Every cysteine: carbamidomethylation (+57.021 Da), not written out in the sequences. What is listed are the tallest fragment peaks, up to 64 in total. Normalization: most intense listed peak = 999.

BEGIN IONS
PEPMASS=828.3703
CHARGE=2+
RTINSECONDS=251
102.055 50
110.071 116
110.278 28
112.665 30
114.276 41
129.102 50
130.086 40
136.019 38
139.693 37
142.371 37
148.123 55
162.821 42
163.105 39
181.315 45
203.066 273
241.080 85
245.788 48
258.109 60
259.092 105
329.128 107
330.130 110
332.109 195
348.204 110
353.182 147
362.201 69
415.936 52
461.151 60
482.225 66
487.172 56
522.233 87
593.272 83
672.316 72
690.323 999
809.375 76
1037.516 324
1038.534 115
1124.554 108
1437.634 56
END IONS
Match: SDEEASPLHPACSQK - 0.99
Modified residues: only the fixed ones | Elemental formula: C67H106N20O27S | Error: +0.2 ppm | Share of listed intensity explained: 76% | Cleavages seen: 9 of 14 | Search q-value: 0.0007
Ions assigned: {"imm E": 102.055, "imm H": 110.071, "y1-18": 129.102, "y1-17": 130.086, "b2": 203.066, "internal EE-18": 241.080, "internal EE": 259.092, "internal PAC": 329.128, "internal EEA": 330.130, "b3": 332.109, "internal PLH": 348.204, "y3": 362.201, "b4": 461.151, "y4": 522.233, "y5": 593.272, "y6-18": 672.316, "y6": 690.323, "y7-18": 809.375, "y9": 1037.516, "y10": 1124.554}

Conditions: Recorded for this sample: material: cells. Protease used: trypsin. The mass spectrometer was Orbitrap Fusion Lumos.